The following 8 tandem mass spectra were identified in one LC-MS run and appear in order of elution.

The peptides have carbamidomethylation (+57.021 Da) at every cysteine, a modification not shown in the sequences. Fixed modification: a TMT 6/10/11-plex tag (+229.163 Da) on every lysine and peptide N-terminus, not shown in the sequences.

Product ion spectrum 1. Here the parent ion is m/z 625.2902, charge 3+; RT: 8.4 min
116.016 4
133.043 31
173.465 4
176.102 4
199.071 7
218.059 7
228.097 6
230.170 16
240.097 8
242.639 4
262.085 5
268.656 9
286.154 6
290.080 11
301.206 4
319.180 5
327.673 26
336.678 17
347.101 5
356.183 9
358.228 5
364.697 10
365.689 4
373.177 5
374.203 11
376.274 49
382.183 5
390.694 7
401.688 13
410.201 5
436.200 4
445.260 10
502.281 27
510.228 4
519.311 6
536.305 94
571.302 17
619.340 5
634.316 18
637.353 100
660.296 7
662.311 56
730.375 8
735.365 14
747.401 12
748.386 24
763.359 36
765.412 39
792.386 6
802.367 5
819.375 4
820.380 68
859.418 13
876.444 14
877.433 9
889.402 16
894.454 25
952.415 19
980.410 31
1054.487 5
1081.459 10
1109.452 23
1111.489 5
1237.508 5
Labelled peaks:
* 376.274 = y1 +K
* 536.305 = y2 +C
* 268.656 = y2++
* 637.353 = y3 +T
* 319.180 = y3++
* 765.412 = y4 +Q
* 894.454 = y5 +E
* 1054.487 = y6 +C
* 301.206 = b1 +A
* 358.228 = b2 +G
* 445.260 = b3 +S
* 502.281 = b4 +G
* 662.311 = b5 +C
* 763.359 = b6 +T
* 820.380 = b7 +G
* 980.410 = b8 +C
* 1109.452 = b9 +E
* 1237.508 = b10 +Q
* 619.340 = y3-H2O
* 747.401 = y4-H2O
* 748.386 = y4-NH3
* 374.203 = y4-H2O++
* 876.444 = y5-H2O
* 877.433 = y5-NH3
* 802.367 = b7-H2O
* 634.316 = a5
* 735.365 = a6
* 792.386 = a7
* 952.415 = a8
* 1081.459 = a9
* 218.059 = internal GC
* 262.085 = internal CT
* 290.080 = internal CE
* 347.101 = internal GCE
* 133.043 = imm C(cam)
* 230.170 = intact tag
Ranking:
#1 AGSGCTGCEQTCK (99%)
Elemental formula: C67[13C]8H126N20[15N]2O27S3
Error: -2.5 ppm
Cleavages seen: 12 of 12
Organism: Chaetomium thermophilum

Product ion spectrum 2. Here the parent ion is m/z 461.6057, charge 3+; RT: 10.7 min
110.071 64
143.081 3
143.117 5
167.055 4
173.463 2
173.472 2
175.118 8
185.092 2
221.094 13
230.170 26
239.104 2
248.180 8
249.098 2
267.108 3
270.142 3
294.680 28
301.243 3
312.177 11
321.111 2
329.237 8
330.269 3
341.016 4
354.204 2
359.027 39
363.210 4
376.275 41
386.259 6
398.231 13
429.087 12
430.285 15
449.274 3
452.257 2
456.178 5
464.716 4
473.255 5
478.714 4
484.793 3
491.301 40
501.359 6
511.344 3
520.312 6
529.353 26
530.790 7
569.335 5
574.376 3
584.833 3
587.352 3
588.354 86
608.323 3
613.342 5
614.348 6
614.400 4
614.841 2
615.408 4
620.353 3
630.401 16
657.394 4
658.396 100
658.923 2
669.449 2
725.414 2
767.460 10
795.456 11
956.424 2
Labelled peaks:
* 376.275 = y1 +K
* 491.301 = y2 +D
* 588.354 = y3 +P
* 294.680 = y3++
* 725.414 = y4 +H
* 363.210 = y4++
* 329.237 = b1 +V
* 430.285 = b2 +T
* 529.353 = b3 +V
* 658.396 = b4 +E
* 795.456 = b5 +H
* 398.231 = b5++
* 354.204 = y4-H2O++
* 511.344 = b3-H2O
* 301.243 = a1
* 501.359 = a3
* 630.401 = a4
* 767.460 = a5
* 249.098 = internal EH-H2O
* 267.108 = internal EH
* 110.071 = imm H
* 230.170 = intact tag
Ranking:
#1 VTVEHPDK (99%)
Elemental formula: C56[13C]8H105N13[15N]2O18
Error: -1.3 ppm
Cleavages seen: 7 of 7
Organism: Escherichia coli

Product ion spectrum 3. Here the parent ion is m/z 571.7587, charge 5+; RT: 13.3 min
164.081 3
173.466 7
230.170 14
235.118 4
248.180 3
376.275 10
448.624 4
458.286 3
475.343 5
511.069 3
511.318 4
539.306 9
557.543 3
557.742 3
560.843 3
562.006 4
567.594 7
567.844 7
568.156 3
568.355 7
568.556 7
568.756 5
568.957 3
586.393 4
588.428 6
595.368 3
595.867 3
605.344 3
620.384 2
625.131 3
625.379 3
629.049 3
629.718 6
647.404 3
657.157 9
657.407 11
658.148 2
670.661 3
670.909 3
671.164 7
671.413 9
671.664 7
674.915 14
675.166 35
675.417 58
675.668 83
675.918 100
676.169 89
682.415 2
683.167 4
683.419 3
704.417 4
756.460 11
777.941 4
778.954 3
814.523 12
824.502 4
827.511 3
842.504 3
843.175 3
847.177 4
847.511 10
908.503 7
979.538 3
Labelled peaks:
* 376.275 = y1 +K
* 475.343 = y2 +V
* 588.428 = y3 +L
* 814.523 = y5 +PE
* 586.393 = y6++ +K
* 756.460 = y9++ +PNE
* 647.404 = y11+++ +AK
* 458.286 = b4++
* 448.624 = b6+++ +AK
* 842.504 = b9++ +PNE
* 562.006 = b9+++
* 568.156 = parent-H2O^5
* 568.355 = parent-NH3^5
* 230.170 = intact tag
* 568.556 = parent-NH3^5 M+1
* 568.756 = parent-NH3^5 M+2
* 568.957 = parent-NH3^5 M+3
Ranking:
#1 AKQEAKPNEKPELVK (90%)
Elemental formula: C115[13C]20H229N26[15N]5O34
Error: -3.3 ppm
Cleavages seen: 7 of 14
Organism: Chaetomium thermophilum

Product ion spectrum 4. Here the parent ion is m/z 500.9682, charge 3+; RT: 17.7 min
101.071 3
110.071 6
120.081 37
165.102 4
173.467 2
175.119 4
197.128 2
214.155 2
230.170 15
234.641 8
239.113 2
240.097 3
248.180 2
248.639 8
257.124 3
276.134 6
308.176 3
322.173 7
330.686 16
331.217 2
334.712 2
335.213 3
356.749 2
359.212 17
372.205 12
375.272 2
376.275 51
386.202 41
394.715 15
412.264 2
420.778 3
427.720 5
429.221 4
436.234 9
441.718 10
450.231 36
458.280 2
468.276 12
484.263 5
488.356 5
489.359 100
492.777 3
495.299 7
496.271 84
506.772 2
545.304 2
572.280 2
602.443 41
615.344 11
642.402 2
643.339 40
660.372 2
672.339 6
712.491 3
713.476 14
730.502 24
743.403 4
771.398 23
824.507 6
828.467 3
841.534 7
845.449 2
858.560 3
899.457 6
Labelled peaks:
* 376.275 = y1 +K
* 489.359 = y2 +L
* 602.443 = y3 +I
* 730.502 = y4 +Q
* 858.560 = y5 +Q
* 359.212 = b1 +E
* 496.271 = b2 +H
* 248.639 = b2++
* 643.339 = b3 +F
* 322.173 = b3++
* 771.398 = b4 +Q
* 386.202 = b4++
* 899.457 = b5 +Q
* 450.231 = b5++
* 506.772 = b6++ +I
* 712.491 = y4-H2O
* 713.476 = y4-NH3
* 841.534 = y5-NH3
* 441.718 = b5-NH3++
* 331.217 = a1
* 468.276 = a2
* 615.344 = a3
* 743.403 = a4
* 257.124 = internal QQ
* 276.134 = internal FQ
* 101.071 = imm Q
* 110.071 = imm H
* 120.081 = imm F
* 230.170 = intact tag
Ranking:
#1 EHFQQILK (99%)
Elemental formula: C64[13C]8H115N15[15N]2O17
Error: -2.5 ppm
Cleavages seen: 7 of 7
Organism: Chaetomium thermophilum

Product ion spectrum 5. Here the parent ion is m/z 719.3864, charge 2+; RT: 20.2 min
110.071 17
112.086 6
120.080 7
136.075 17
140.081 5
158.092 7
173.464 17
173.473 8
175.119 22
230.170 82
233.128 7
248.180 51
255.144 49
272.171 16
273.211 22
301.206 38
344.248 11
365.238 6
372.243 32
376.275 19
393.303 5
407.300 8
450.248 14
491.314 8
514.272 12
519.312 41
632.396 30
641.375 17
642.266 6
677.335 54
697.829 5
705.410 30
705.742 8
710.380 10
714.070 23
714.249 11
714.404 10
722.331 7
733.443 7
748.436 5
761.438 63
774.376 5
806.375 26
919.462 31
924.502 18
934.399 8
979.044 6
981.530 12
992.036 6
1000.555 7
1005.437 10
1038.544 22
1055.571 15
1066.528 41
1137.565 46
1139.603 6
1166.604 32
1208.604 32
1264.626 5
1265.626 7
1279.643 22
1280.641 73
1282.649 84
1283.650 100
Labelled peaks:
* 175.119 = y1 +R
* 272.171 = y2 +P
* 514.272 = y5 +GGQ
* 677.335 = y6 +Y
* 806.375 = y7 +E
* 919.462 = y8 +I
* 1066.528 = y9 +F
* 1137.565 = y10 +A
* 301.206 = b1 +A
* 372.243 = b2 +A
* 519.312 = b3 +F
* 632.396 = b4 +I
* 761.438 = b5 +E
* 924.502 = b6 +Y
* 981.530 = b7 +G
* 1038.544 = b8 +G
* 1166.604 = b9 +Q
* 158.092 = y1-NH3
* 255.144 = y2-NH3
* 273.211 = a1
* 344.248 = a2
* 491.314 = a3
* 733.443 = a5
* 710.380 = parent-H2O++
* 112.086 = imm R-NH3
* 120.080 = imm F
* 136.075 = imm Y
* 230.170 = intact tag
Ranking:
#1 AAFIEYGGQPR (99%)
Elemental formula: C63[13C]4H101N16[15N]O18
Error: -2.3 ppm
Cleavages seen: 10 of 10
Organism: Chaetomium thermophilum

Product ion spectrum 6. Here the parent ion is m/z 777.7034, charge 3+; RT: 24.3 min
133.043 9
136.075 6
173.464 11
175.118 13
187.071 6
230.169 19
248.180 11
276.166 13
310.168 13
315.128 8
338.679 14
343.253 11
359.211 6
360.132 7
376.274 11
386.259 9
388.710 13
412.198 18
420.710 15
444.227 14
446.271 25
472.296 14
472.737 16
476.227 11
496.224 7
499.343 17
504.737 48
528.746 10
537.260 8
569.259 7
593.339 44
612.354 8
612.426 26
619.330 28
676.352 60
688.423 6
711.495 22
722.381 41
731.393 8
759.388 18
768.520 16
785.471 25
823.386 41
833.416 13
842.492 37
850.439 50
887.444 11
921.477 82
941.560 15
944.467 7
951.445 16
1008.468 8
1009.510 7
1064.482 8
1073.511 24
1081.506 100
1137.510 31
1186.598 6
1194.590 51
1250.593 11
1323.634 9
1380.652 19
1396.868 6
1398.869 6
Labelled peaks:
* 175.118 = y1 +R
* 276.166 = y2 +T
* 446.271 = y4 +GL
* 593.339 = y5 +F
* 722.381 = y6 +E
* 850.439 = y7 +Q
* 921.477 = y8 +A
* 1081.506 = y9 +C
* 1194.590 = y10 +L
* 1323.634 = y11 +E
* 1380.652 = y12 +G
* 359.211 = b1 +E
* 472.296 = b2 +L
* 619.330 = b3 +M[+15.9949]
* 676.352 = b4 +G
* 823.386 = b5 +M[+15.9949]
* 951.445 = b6 +Q
* 1008.468 = b7 +G
* 1137.510 = b8 +E
* 1250.593 = b9 +L
* 833.416 = y7-NH3
* 1064.482 = y9-NH3
* 612.354 = b4-CH4SO
* 759.388 = b5-CH4SO
* 887.444 = b6-CH4SO
* 944.467 = b7-CH4SO
* 1073.511 = b8-CH4SO
* 1186.598 = b9-CH4SO
* 187.071 = internal GE
* 315.128 = internal QGE
* 360.132 = internal CAQ
* 133.043 = imm C(cam)
* 230.169 = intact tag
Ranking:
#1 ELM[+15.9949]GM[+15.9949]QGELCAQEFGLTR (99%)
Elemental formula: C94[13C]4H160N25[15N]O33S3
Error: -1.0 ppm
Cleavages seen: 16 of 17
Organism: Chaetomium thermophilum
Further peaks fit a co-eluting peptide: GVLLVGPPGTGK [z=2] - y1 376.274, b2 386.259, b3 499.343, b4 612.426, b5 711.495, b6 768.520, y6 785.471, y7 842.492, y8 941.560

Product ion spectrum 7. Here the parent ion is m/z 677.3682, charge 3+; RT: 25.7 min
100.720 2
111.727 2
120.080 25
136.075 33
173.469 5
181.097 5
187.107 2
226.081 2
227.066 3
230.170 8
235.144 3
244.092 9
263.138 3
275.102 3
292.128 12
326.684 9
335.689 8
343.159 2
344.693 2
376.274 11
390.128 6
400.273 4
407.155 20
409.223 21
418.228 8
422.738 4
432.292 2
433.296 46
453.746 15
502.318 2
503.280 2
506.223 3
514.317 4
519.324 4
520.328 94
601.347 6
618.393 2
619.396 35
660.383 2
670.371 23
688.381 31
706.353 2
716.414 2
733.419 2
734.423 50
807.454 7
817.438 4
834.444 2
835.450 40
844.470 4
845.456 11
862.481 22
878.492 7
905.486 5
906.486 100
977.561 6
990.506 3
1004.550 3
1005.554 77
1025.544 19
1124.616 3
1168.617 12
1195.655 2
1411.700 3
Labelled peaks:
* 376.274 = y1 +K
* 433.296 = y2 +G
* 520.328 = y3 +S
* 619.396 = y4 +V
* 734.423 = y5 +D
* 862.481 = y6 +Q
* 1025.544 = y7 +Y
* 1124.616 = y8 +V
* 1195.655 = y9 +A
* 400.273 = b2 +GI
* 514.317 = b3 +N
* 601.347 = b4 +S
* 688.381 = b5 +S
* 835.450 = b6 +F
* 906.486 = b7 +A
* 1005.554 = b8 +V
* 1168.617 = b9 +Y
* 1411.700 = b11 +QD
* 502.318 = y3-H2O
* 716.414 = y5-H2O
* 844.470 = y6-H2O
* 845.456 = y6-NH3
* 422.738 = y6-H2O++
* 670.371 = b5-H2O
* 817.438 = b6-H2O
* 660.383 = a5
* 807.454 = a6
* 878.492 = a7
* 977.561 = a8
* 187.107 = internal VS
* 235.144 = internal VY-CO
* 244.092 = internal QD
* 263.138 = internal VY
* 292.128 = internal YQ
* 343.159 = internal QDV
* 407.155 = internal YQD
* 506.223 = internal VYQD
* 120.080 = imm F
* 136.075 = imm Y
* 230.170 = intact tag
Ranking:
#1 GINSSFAVYQDVSGK (99%)
Elemental formula: C85[13C]8H146N20[15N]2O28
Error: -2.9 ppm
Cleavages seen: 13 of 14
Organism: Chaetomium thermophilum

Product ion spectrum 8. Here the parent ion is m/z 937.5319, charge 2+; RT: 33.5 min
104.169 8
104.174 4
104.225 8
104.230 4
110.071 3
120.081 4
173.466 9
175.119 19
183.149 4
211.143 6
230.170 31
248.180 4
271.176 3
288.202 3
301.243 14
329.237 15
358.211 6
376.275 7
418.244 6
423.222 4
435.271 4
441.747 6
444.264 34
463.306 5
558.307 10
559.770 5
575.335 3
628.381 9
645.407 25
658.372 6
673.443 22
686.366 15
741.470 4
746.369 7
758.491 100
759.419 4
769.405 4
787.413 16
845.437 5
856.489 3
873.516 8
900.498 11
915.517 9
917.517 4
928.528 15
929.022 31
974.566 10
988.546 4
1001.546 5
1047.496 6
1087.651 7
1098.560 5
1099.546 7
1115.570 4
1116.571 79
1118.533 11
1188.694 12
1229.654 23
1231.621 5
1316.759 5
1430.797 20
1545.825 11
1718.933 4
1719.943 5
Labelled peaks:
* 175.119 = y1 +R
* 288.202 = y2 +L
* 435.271 = y3 +F
* 645.407 = y5 +PL
* 758.491 = y6 +I
* 873.516 = y7 +D
* 974.566 = y8 +T
* 1087.651 = y9 +L
* 1188.694 = y10 +T
* 1316.759 = y11 +Q
* 1430.797 = y12 +N
* 1545.825 = y13 +D
* 329.237 = b1 +V
* 444.264 = b2 +D
* 558.307 = b3 +N
* 686.366 = b4 +Q
* 787.413 = b5 +T
* 900.498 = b6 +L
* 1001.546 = b7 +T
* 1116.571 = b8 +D
* 1229.654 = b9 +I
* 271.176 = y2-NH3
* 418.244 = y3-NH3
* 628.381 = y5-NH3
* 741.470 = y6-NH3
* 856.489 = y7-NH3
* 769.405 = b5-H2O
* 1098.560 = b8-H2O
* 1099.546 = b8-NH3
* 301.243 = a1
* 658.372 = a4
* 759.419 = a5
* 928.528 = parent-H2O++
* 929.022 = parent-NH3++
* 183.149 = internal IP-CO
* 211.143 = internal IP
* 358.211 = internal PLF
* 120.081 = imm F
* 230.170 = intact tag
Ranking:
#1 VDNQTLTDIPLFLR (99%)
Elemental formula: C82[13C]4H141N20[15N]O25
Error: -1.0 ppm
Cleavages seen: 12 of 13
Organism: Chaetomium thermophilum

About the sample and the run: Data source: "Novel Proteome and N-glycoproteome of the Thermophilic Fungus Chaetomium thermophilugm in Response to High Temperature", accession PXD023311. This sample is of Thermochaetoides thermophila origin. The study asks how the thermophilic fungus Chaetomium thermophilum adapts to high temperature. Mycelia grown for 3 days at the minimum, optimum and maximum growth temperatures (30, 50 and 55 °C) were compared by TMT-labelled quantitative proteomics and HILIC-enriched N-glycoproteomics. Sample details: strain: CGMCC 3.17990; material: mycelium; medium: CCM medium; time: 3 days growth; temperature: 30, 50 and 55 °C mixed in one TMT set; fraction: 11. The proteins were cleaved with trypsin. Acquired on Q Exactive Plus with HCD.